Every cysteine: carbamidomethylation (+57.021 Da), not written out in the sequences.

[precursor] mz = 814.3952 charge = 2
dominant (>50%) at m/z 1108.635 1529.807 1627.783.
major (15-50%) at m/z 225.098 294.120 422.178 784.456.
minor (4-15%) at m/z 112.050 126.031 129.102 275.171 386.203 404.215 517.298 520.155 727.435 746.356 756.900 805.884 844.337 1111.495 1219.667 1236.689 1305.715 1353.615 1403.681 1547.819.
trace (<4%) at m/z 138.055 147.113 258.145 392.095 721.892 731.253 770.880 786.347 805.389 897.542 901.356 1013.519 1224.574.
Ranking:
#1 SHS[Phospho]QPNIGPILEQK 0.99
Mods: phosphorylation on S3; Theoretical neutral mass: 1626.7767 Da; Bond coverage: 11 of 13; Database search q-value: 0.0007; Precursor neutral mass: 1626.776 Da; Stretches of unproven order: P5-N6, P9-I10
Fragment assignments: p at 1627.783 | y10 at 1108.635 | b2 at 225.098 | b4-98 at 422.178 | y7 at 784.456 | b3-98 at 294.120 | y12-98 at 1305.715 | y11 at 1236.689 | y11-17 at 1219.667 | p-17^2 at 805.884 | y12 at 1403.681 | y2 at 275.171 | b7-98 at 746.356 | y6 at 727.435 | b4 at 520.155 | b7 at 844.337 | y4 at 517.298 | y3-18 at 386.203 | b10 at 1111.495 | y3 at 404.215 | y1-18 at 129.102 | b12 at 1353.615 | y2-17 at 258.145 | b10-98 at 1013.519 | y13^2 at 770.880 | y13-98^2 at 721.892 | b11 at 1224.574 | b8 at 901.356 | b3 at 392.095 | y1 at 147.113 | b6 at 731.253 | y8 at 897.542 | p-18^2 at 805.389

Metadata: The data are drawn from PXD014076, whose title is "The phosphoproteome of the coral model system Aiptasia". Taxon: Exaiptasia diaphana. Urea lysis, FASP trypsin/Lys-C digestion, high pH reversed-phase fractionation, TiO2 phosphopeptide enrichment, nanoLC on C18 with Q Exactive HF (DDA) or Orbitrap Fusion Lumos (DIA). The protein sample was treated with trypsin for digestion. These are deconvoluted peaks, so an ion of higher charge, the precursor included, can appear at its 1+ m/z.